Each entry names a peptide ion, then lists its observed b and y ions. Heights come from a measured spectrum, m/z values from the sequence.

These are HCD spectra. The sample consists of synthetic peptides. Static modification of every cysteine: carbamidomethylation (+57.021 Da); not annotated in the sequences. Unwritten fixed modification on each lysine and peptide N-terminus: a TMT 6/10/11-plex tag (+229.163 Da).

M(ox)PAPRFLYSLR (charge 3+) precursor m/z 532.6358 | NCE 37
610.351 1.00 <y10++>
175.119 0.86 <y1>
798.449 0.50 <y6>
538.298 0.42 <y4>
377.206 0.33 <b1>
651.382 0.30 <y5>
654.852 0.15 <b9++>
375.235 0.14 <y3>
526.306 0.14 <y8++>
545.295 0.11 <b3>
399.729 0.06 <y6++>
529.805 0.06 <b7++>
711.394 0.06 <b10++>
288.203 0.05 <y2>
561.825 0.04 <y9++>
474.258 0.01 <b2>
1219.695 0.01 <y10>
1308.697 0.01 <b9>

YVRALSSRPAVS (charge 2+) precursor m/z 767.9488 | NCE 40
581.848 1.00 <b8++>
393.234 0.97 <b1>
665.893 0.56 <b10++>
492.302 0.46 <b2>
715.427 0.44 <b11++>
887.495 0.44 <y9>
373.208 0.37 <y4>
205.118 0.32 <y2>
1006.588 0.32 <b7>
630.375 0.29 <b9++>
648.403 0.15 <b3>
616.341 0.14 <y6>
503.798 0.12 <b7++>
460.282 0.10 <b6++>
529.309 0.10 <y5>
571.836 0.10 <y11++>

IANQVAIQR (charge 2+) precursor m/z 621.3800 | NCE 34
899.506 1.00 <y8>
826.498 0.88 <b6>
175.119 0.77 <y1>
343.254 0.76 <b1>
656.393 0.49 <b4>
755.461 0.43 <b5>
939.582 0.42 <b7>
414.291 0.29 <b2>
828.469 0.25 <y7>
1067.641 0.25 <b8>
528.334 0.17 <b3>
586.367 0.16 <y5>
303.178 0.14 <y2>
487.299 0.13 <y4>
714.426 0.10 <y6>
416.262 0.06 <y3>

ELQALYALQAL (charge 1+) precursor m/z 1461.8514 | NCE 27
1018.577 1.00 <b7>
1131.661 0.92 <b8>
784.477 0.75 <b5>
947.540 0.75 <b6>
1259.720 0.73 <b9>
1330.757 0.55 <b10>
671.393 0.35 <b4>
600.355 0.20 <b3>
472.297 0.09 <b2>
1103.646 0.06 <y10>
359.213 0.05 <b1>
990.562 0.03 <y9>

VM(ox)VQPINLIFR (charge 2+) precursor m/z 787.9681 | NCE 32
329.239 1.00 <b1>
703.401 0.83 <b4>
872.535 0.83 <y7>
175.119 0.50 <y1>
1000.594 0.50 <y8>
476.274 0.33 <b2>
1099.662 0.33 <y9>
1246.698 0.33 <y10>
575.342 0.17 <b3>
1027.581 0.17 <b7>
1140.665 0.17 <b8>

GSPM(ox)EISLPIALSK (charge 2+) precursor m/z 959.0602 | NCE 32
857.566 1.00 <y6>
374.224 0.40 <b2>
376.276 0.40 <y1>
463.308 0.33 <y2>
1057.682 0.33 <y8>
647.429 0.27 <y4>
1060.555 0.27 <b8>
576.392 0.20 <y3>
747.354 0.13 <b5>
860.439 0.13 <b6>
947.471 0.13 <b7>
970.650 0.13 <y7>
1170.766 0.13 <y9>
287.192 0.07 <b1>

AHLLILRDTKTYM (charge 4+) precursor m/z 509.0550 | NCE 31
685.389 1.00 <y9++>
438.266 0.96 <b2>
741.931 0.77 <y10++>
574.366 0.35 <b11+++>
628.847 0.33 <y8++>
276.179 0.28 <b3++>
551.350 0.24 <b3>
628.721 0.21 <b12+++>
219.637 0.18 <b2++>
332.721 0.14 <b4++>
150.058 0.10 <y1>
301.207 0.10 <b1>
540.684 0.10 <b10+++>
798.473 0.09 <y11++>
313.122 0.06 <y2>
572.305 0.04 <y7++>
664.434 0.04 <b4>
389.263 0.02 <b5++>
872.475 0.01 <y5>

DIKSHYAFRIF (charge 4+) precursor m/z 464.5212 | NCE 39
451.789 1.00 <b4++>
408.273 0.53 <b3++>
653.377 0.52 <y5>
520.319 0.43 <b5++>
345.197 0.27 <b1>
582.340 0.25 <y4>
816.440 0.21 <y6>
347.215 0.09 <b5+++>
435.271 0.09 <y3>
458.281 0.07 <b2>
166.086 0.05 <y1>
279.170 0.03 <y2>
401.569 0.03 <b6+++>
425.248 0.03 <b7+++>
477.253 0.02 <y7++>
637.369 0.02 <b7++>
526.305 0.01 <b9+++>
601.850 0.01 <b6++>

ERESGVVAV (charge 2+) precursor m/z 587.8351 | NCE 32
529.296 1.00 <b8++>
493.777 0.96 <b7++>
444.243 0.35 <b6++>
189.123 0.33 <y2>
887.478 0.14 <b6>
986.547 0.13 <b7>
118.086 0.10 <y1>
394.709 0.07 <b5++>
288.192 0.04 <y3>
366.198 0.03 <b4++>
1057.584 0.03 <b8>
359.213 0.02 <b1>
788.410 0.02 <b5>
644.357 0.01 <b3>
816.457 0.01 <y8>

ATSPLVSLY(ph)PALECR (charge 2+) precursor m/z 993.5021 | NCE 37
489.287 1.00 <b3>
301.207 0.97 <b1>
335.150 0.90 <y2>
402.255 0.85 <b2>
699.424 0.79 <b5>
798.492 0.69 <b6>
175.119 0.61 <y1>
745.366 0.59 <y6>
1188.512 0.43 <y9>
885.524 0.35 <b7>
464.192 0.32 <y3>
1497.717 0.20 <y12>
998.608 0.18 <b8>
1241.638 0.14 <b9>
577.276 0.13 <y4>
988.396 0.11 <y7>
1101.480 0.09 <y8>
1287.580 0.09 <y10>
1685.797 0.06 <y14>

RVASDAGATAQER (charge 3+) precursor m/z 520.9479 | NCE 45
379.722 1.00 <b5++>
175.119 0.45 <y1>
443.751 0.35 <b7++>
803.401 0.33 <y8>
604.305 0.31 <y5>
732.363 0.28 <y7>
479.269 0.26 <b8++>
503.257 0.24 <y4>
529.793 0.17 <b9++>
432.220 0.16 <y3>
193.639 0.14 <b1++>
758.436 0.12 <b5>
675.342 0.11 <y6>
322.208 0.08 <b4++>
304.162 0.07 <y2>
415.240 0.07 <b6++>
886.494 0.07 <b7>
565.312 0.05 <b10++>
918.428 0.04 <y9>
957.531 0.04 <b8>
386.271 0.03 <b1>
643.409 0.03 <b4>
693.862 0.03 <b12++>
1005.460 0.03 <y10>
629.341 0.02 <b11++>

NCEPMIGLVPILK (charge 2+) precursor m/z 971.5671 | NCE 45
633.286 1.00 <b3>
344.213 0.76 <b1>
376.276 0.67 <y1>
504.244 0.64 <b2>
861.380 0.64 <b5>
699.497 0.52 <y4>
1031.485 0.50 <b7>
489.360 0.48 <y2>
730.339 0.45 <b4>
974.464 0.20 <b6>
1144.569 0.12 <b8>
602.444 0.08 <y3>
798.565 0.04 <y5>

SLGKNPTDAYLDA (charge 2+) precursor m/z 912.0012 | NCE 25
867.477 1.00 <b12++>
636.372 0.89 <b8++>
809.964 0.57 <b11++>
753.422 0.52 <b10++>
671.890 0.23 <b9++>
958.609 0.06 <b5>
578.858 0.05 <b7++>
865.394 0.04 <y8>
317.202 0.03 <b1>
430.286 0.03 <b2>
844.566 0.02 <b4>
1342.773 0.01 <b9>
1393.716 0.01 <y11>

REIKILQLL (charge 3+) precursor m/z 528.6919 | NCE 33
670.445 1.00 <b7++>
606.416 0.33 <b6++>
245.186 0.20 <y2>
726.987 0.20 <b8++>
549.874 0.16 <b5++>
132.102 0.14 <y1>
258.161 0.06 <b2++>
493.332 0.06 <b4++>
373.245 0.03 <y3>
193.639 0.01 <b1++>